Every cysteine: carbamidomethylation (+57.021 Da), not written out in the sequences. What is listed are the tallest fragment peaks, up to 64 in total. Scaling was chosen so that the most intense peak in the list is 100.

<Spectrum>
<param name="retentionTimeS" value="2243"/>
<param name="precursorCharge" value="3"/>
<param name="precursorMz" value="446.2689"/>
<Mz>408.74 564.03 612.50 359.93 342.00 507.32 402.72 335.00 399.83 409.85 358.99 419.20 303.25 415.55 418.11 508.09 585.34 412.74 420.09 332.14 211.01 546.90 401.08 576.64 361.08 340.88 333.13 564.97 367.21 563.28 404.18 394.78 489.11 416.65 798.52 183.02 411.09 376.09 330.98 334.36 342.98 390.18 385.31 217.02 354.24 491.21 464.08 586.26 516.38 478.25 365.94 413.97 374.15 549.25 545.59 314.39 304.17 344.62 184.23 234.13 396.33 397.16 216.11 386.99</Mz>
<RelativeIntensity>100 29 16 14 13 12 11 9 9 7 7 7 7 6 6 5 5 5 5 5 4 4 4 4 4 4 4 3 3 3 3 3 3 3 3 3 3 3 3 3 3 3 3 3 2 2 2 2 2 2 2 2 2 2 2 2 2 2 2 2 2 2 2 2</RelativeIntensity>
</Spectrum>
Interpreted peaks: 491.21: y5 | 798.52: y8 | 399.83: y8++ | 507.32: y10++ | 564.03: y11++ | 612.50: y12++ | 408.74: y12+++ | 211.01: b2 | 402.72: y12-H2O+++
Match: LPLSKPPLGTASR (0.99)
Backbone bonds with an ion: 5 of 12
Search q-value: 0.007
Protein: Collagen alpha-1(XVIII) chain (A0A8V0ZQJ6)
Position in protein: 190-202
Taxon: Gallus gallus
Measured neutral mass: 1335.785 Da

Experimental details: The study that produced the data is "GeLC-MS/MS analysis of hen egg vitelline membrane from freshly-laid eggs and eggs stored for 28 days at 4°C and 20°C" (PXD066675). Material from Gallus gallus was analysed. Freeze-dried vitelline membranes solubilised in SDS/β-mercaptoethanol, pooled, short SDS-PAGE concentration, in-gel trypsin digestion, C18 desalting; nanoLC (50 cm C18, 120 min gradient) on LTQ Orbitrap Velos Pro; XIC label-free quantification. Digested with trypsin. Mass spectrometer: LTQ Orbitrap Velos. Fragments were measured at unit resolution, so match them within 0.5 m/z.